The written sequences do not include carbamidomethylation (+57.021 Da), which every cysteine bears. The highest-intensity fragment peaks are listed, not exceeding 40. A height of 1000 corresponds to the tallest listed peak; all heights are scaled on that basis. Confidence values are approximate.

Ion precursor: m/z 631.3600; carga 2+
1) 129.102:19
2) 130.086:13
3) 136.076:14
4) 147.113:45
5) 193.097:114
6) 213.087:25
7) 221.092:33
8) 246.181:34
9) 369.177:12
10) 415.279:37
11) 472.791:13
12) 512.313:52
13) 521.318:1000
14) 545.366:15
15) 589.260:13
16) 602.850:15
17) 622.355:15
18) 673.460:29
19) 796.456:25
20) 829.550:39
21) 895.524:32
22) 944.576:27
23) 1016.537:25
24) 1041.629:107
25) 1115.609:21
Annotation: 147.11 -> y1, 246.18 -> y2, 545.37 -> y5, 673.46 -> y6, 829.55 -> y8, 415.28 -> y8 2+, 944.58 -> y9, 472.79 -> y9 2+, 1041.63 -> y10, 521.32 -> y10 2+, 602.85 -> y11 2+, 221.09 -> b2, 589.26 -> b6, 1016.54 -> b10, 1115.61 -> b11, 129.10 -> y1-H2O, 130.09 -> y1-NH3, 512.31 -> y10-H2O 2+, 193.10 -> a2, 622.36 -> p-H2O 2+, 213.09 -> internal PD, 369.18 -> internal PDGV, 136.08 -> immonium Y
Best candidate: GYPDGVKSIVVK
Posterior probability: 0.99
Mods: none
Molecular formula: C58H96N14O17
Theoretical neutral mass: 1260.7078 Da
Precursor error: -1.9 ppm
Observed mass: 1260.705 Da

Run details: Sample conditions: run type: standard. These are HCD spectra. Sample: chemically synthesised peptides.